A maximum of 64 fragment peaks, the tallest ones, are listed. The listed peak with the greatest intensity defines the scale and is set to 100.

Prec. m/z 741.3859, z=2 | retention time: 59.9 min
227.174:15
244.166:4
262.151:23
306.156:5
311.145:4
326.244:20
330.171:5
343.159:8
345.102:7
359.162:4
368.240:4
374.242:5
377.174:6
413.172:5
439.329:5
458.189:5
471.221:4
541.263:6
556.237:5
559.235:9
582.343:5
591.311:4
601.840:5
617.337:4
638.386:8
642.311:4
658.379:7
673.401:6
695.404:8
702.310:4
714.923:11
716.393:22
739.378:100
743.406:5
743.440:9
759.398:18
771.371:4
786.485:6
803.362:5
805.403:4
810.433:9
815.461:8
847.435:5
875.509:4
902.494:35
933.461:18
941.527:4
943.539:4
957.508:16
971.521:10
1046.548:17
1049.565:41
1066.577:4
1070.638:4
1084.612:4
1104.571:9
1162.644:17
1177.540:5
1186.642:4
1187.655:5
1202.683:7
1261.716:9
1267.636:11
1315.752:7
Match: TLYFFN(deam)GPPSPLK
Est. probability: 90%
Molecular formula: C73H104N14O19
Calculated mass: 1480.7602 Da
Precursor mass error: -2.0 ppm
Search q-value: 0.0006
Measured neutral mass: 1480.757 Da
Residues whose order the peaks leave open: T1-L2, P8-K13
Fragment ions:
* 638.386 = y6
* 695.404 = y7
* 810.433 = y8
* 957.508 = y9
* 1104.571 = y10
* 1267.636 = y11

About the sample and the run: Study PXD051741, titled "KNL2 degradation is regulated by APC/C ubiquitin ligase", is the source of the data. The sample analysed here came from Arabidopsis thaliana. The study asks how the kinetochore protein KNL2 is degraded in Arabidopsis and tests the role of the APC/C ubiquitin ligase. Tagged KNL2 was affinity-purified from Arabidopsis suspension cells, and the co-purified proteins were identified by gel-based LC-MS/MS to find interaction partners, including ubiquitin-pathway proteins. Enzyme used for proteolysis: trypsin. The data come from maXis.